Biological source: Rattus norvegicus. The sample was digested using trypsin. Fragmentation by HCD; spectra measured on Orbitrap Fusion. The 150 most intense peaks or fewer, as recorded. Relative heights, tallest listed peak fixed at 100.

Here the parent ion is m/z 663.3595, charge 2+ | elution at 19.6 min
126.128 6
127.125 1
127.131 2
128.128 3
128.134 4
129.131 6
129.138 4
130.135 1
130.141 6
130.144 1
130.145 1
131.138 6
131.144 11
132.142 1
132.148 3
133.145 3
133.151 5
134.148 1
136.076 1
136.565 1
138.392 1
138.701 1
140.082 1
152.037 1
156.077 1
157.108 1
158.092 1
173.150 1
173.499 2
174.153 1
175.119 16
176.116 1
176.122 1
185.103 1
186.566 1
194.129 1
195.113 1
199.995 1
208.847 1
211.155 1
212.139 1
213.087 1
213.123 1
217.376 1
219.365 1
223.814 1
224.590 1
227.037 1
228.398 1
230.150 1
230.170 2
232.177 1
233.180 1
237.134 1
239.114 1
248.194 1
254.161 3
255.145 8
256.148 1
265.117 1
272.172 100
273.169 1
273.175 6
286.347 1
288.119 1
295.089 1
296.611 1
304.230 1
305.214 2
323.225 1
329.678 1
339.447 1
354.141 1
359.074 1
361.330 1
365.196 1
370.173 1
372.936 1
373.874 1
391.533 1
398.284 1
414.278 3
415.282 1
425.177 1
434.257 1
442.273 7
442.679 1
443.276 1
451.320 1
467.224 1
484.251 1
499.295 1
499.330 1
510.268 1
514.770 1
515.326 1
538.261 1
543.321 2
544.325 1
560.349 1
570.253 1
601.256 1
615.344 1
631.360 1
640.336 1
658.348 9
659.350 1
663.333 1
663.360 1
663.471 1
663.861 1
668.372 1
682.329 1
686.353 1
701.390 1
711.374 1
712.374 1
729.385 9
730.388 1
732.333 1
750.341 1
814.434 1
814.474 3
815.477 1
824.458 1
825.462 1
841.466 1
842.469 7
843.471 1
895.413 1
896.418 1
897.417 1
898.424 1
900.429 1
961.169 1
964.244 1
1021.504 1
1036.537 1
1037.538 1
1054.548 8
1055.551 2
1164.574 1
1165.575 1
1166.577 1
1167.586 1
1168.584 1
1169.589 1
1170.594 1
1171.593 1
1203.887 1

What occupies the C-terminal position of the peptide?
The residue is arginine (R).

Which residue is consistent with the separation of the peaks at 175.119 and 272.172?
Difference 97.053, in line with proline (P) (residue mass 97.053).

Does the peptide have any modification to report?
Yes, it has a TMTpro tag on the N-terminus.

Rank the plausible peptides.
[TMTpro]-HTDAIPDPR, probability 0.99

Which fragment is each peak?
tag reporter = 126.128, tag reporter = 127.125, tag reporter = 127.131, tag reporter = 128.128, tag reporter = 128.134, tag reporter = 129.131, tag reporter = 129.138, tag reporter = 130.135, tag reporter = 130.141, tag reporter = 130.144, tag reporter = 130.145, tag reporter = 131.138, tag reporter = 131.144, tag reporter = 132.142, tag reporter = 132.148, tag reporter = 133.145, tag reporter = 133.151, tag reporter = 134.148, y_1-H2O = 157.108, y_1-NH3 = 158.092, y_1 = 175.119, y_1+i = 176.122, int. PD = 213.087, y_2-H2O = 254.161, y_2-NH3 = 255.145, y_2-NH3+i = 256.148, y_2 = 272.172, y_2+i = 273.175, int. TDA = 288.119, cleaved tag = 305.214, b_4^2 = 365.196, y_3-NH3 = 370.173, a_1 = 414.278, a_1+i = 415.282, b_1 = 442.273, b_1+i = 443.276, y_4-NH3 = 467.224, y_4 = 484.251, a_2 = 515.326, b_2 = 543.321, b_2+i = 544.325, b_3-H2O = 640.336, b_3 = 658.348, b_3+i = 659.350, precursor^2 = 663.360, precursor^2+i = 663.861, y_6 = 668.372, a_4 = 701.390, b_4-H2O = 711.374, b_4-H2O+i = 712.374, b_4 = 729.385, b_4+i = 730.388, a_5 = 814.474, a_5+i = 815.477, b_5-H2O = 824.458, b_5-H2O+i = 825.462, b_5 = 842.469, b_5+i = 843.471, b_7-H2O = 1036.537, b_7-H2O+i = 1037.538, b_7 = 1054.548, b_7+i = 1055.551